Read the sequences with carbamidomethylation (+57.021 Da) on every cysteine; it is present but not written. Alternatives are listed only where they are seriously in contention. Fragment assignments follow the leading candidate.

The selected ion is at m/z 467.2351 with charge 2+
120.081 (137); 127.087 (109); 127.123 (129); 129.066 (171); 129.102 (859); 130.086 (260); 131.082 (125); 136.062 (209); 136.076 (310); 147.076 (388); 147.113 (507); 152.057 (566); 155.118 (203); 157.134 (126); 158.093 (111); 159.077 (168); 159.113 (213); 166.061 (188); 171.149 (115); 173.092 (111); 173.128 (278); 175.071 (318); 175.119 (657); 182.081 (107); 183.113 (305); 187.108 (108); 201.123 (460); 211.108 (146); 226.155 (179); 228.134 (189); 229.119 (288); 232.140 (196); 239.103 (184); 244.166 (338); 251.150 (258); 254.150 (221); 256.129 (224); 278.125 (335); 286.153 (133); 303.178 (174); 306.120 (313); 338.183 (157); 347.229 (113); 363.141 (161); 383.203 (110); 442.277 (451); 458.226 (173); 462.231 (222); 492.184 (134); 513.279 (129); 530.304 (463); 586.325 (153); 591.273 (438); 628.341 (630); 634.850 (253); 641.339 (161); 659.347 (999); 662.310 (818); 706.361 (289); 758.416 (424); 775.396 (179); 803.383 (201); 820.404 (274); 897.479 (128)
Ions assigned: 175.119 [y1 +R], 232.140 [y2 +G], 462.231 [y4 +TE], 591.273 [y5 +E], 662.310 [y6 +A], 775.396 [y7 +L], 159.077 [b2 +AS], 158.093 [y1-NH3], 254.150 [b3-H2O], 131.082 [a2], 244.166 [a3], 458.226 [parent-H2O(2+)]
Top hit: ASLAETEGR - firm, 99%
PTMs: none
Elemental formula: C37H64N12O16
Calculated monoisotopic mass: 932.4563 Da
Mass error: -0.7 ppm
Intensity explained: 21%
Cleavages seen: 6 of 8
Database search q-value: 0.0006
Peptide ends: one end was not made by the enzyme
Order not fixed by the main ion series: A1-S2, T6-E7

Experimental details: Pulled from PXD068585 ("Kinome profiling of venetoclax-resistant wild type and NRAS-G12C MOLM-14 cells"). The sample was taken from Homo sapiens. Sample conditions: strain: MOLM-14; material: cells; genotype: NRAS G12C; extract: multiplexed kinase inhibitor bead enrichment. The digest was prepared with trypsin. Acquisition: HCD on Q Exactive HF.